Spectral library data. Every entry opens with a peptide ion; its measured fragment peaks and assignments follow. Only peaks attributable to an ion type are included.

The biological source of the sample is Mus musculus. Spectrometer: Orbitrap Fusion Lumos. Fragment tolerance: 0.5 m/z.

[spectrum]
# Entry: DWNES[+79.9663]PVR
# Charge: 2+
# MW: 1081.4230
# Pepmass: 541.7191
(781.3 125) y6+
(712.3 146) b5+
(684.3 326) y6-H3PO4+ M+1
(683.3 769) y6-H3PO4+
(569.3 320) y5-H3PO4+
(538.3 116) y4+
(440.3 270) y4-H3PO4+
(372.2 114) y3+ M+1
(371.2 470) y3+
(353.2 125) y3-H2O+
(302.1 245) b2+
(284.2 415) b2-H2O+
(274.1 1000) a2+ or y2+
(175.1 592) y1+
(159.1 213) W immonium
(158.1 148) y1-NH3+
Match confidence: 99%

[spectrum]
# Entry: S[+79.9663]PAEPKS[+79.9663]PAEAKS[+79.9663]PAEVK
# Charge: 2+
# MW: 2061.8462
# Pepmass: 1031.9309
(1109.5 322) y10+
(940.5 214) y9-H3PO4+
(864.4 796) y15++
(811.5 261) y8-H3PO4+
(751.0 587) y14-H3PO4++
(702.6 324) y13-H3PO4++
(613.4 276) y6-H3PO4+ M+1
(612.4 792) y6-H3PO4+
(543.2 740) y5+
(464.2 212) b5-H3PO4+
(367.2 824) b4-H3PO4+
(336.0 319) b3+
(246.2 223) y2+
(238.1 1000) b3-H3PO4+
(147.0 220) y1+
(129.1 800) y1-H2O+
Match confidence: 99%